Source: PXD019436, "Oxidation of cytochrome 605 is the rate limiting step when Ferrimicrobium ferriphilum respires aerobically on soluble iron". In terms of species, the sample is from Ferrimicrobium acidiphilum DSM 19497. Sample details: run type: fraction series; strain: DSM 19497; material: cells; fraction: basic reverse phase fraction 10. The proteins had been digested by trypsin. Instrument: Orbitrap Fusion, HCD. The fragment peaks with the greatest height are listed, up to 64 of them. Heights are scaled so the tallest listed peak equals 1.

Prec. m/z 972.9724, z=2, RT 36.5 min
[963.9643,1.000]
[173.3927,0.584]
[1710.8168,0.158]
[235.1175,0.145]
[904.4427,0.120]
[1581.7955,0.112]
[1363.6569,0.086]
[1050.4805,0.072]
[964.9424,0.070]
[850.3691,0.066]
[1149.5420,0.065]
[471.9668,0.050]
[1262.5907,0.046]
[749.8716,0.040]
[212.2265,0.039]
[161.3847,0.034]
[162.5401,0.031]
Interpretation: HPEFATIVTVLC[Carbamidomethyl]DEGEK - fairly confident
Calculated mass: 1943.9299 Da | Precursor error: +0.2 ppm | Cleavages seen: 7 of 16 | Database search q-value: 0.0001 | Protein's organism: Ferrimicrobium acidiphilum | Neutral mass: 1943.930 Da | Order taken from the database: F4-A5, T6-I7, T9-V10, L11-K17
Matched peaks: y7 (850.3691); y9 (1050.4805); y10 (1149.5420); y12 (1363.6569); y14 (1581.7955); y15 (1710.8168); y16(2+) (904.4427); b2 (235.1175); p-H2O(2+) (963.9643)